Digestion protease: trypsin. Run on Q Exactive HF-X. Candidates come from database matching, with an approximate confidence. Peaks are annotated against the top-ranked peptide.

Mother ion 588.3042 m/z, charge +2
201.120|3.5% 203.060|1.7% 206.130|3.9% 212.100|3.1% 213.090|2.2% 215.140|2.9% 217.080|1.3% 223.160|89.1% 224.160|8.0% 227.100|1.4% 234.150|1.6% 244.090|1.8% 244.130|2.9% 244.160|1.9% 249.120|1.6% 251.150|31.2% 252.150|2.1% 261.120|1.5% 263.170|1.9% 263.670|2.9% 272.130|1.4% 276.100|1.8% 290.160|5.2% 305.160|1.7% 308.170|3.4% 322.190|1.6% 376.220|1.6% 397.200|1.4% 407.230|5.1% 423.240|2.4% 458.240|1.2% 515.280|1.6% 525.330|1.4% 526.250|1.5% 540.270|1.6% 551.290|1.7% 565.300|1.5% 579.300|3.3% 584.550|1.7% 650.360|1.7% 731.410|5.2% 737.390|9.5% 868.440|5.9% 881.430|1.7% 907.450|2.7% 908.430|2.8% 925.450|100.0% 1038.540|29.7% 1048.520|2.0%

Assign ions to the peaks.
y_2 +FR at 322.190; y_3 +T at 423.240; y_4 +Q at 551.290; y_5 +V at 650.360; y_6 +S at 737.390; y_7 +M at 868.440; y_8 +G at 925.450; y_9 +I at 1038.540; b_2 +HI at 251.150; b_3 +G at 308.170; b_5 +MS at 526.250; y_2-NH3 at 305.160; y_8-H2O at 907.450; y_8-NH3 at 908.430; b_3-H2O at 290.160; precursor-H2O^2 at 579.300; int(GMS) at 276.100

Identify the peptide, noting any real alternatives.
#1 HIGMSVQTFR (confidence 99%)

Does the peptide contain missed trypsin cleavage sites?
There are none.

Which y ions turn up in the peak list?
y2, y3, y4, y5, y6, y7, y8 and y9.